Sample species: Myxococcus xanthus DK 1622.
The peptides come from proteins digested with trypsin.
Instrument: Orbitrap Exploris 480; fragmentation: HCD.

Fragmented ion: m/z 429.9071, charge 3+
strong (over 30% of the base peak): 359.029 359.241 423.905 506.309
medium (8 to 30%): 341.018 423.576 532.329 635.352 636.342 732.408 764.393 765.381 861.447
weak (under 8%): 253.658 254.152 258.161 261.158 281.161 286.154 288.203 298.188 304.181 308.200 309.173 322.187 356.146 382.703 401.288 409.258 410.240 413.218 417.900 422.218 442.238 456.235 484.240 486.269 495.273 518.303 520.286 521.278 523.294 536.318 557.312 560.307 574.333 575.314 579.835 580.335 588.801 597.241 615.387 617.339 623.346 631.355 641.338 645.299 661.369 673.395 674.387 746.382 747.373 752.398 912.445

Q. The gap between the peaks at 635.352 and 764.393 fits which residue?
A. The gap equals 129.041 and corresponds to glutamate (E), which has a residue mass of 129.043.

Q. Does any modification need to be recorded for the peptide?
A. No modification to report.

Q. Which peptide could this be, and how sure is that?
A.
1. QGLKPEEFIAR (confidence 0.99)

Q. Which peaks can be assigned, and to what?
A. 253.66 [y4(2+)], 254.15 [b5-17(2+)], 261.16 [int(FI)], 281.16 [b3-18], 309.17 [y5-18(2+)], 356.15 [int(PEE)], 359.24 [y3], 382.70 [y6(2+)], 409.26 [b4-18], 410.24 [b4-17], 422.22 [y7-18(2+)], 423.91 [p-18(3+)], 456.24 [b8-18(2+)], 484.24 [int(KPEE)], 486.27 [y8-18(2+)], 495.27 [y8(2+)], 506.31 [y4], 580.34 [y10(2+)], 617.34 [y5-18], 635.35 [y5], 636.34 [b6-17], 746.38 [y6-18], 747.37 [y6-17], 764.39 [y6], 765.38 [b7-17], 861.45 [y7], 912.45 [b8-17]

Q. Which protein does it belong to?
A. Methionine--tRNA ligase (metG, Q1D8K2), residues 63 to 73.